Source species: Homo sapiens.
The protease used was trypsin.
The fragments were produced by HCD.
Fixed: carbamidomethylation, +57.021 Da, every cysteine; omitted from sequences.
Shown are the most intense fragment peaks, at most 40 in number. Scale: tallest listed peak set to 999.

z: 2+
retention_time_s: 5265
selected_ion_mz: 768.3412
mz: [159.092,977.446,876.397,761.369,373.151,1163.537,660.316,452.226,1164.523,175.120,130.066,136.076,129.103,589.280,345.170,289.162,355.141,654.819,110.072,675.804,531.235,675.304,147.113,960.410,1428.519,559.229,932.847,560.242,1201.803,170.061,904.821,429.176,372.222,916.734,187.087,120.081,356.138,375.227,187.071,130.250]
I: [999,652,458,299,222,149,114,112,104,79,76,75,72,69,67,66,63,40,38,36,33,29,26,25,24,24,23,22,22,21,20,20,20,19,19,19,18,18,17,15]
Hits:
  ADWWTN[Deamidated]TAHYNR - firm
Modified residues: deamidation on N6; Formula: C69H90N20O21; Mass error: +5.8 ppm; Share of listed intensity explained: 84%; Protein: Pre-mRNA-processing-splicing factor 8 (PRPF8, Q6P2Q9); Taxon: Homo sapiens; Precursor neutral mass: 1534.668 Da; Residues whose order the peaks leave open: A1-D2
Assignments:
| m/z | ion |
|---|---|
| 110.072 | immonium H |
| 136.076 | immonium Y |
| 159.092 | immonium W |
| 175.120 | y_1 |
| 187.071 | b_2 |
| 289.162 | y_2 |
| 355.141 | b_3-H2O |
| 373.151 | b_3 |
| 452.226 | y_3 |
| 531.235 | a_4 |
| 559.229 | b_4 |
| 589.280 | y_4 |
| 660.316 | y_5 |
| 675.304 | y_10++ |
| 675.804 | y_10++ iso1 |
| 761.369 | y_6 |
| 876.397 | y_7 |
| 960.410 | y_8-NH3 |
| 977.446 | y_8 |
| 1163.537 | y_9 |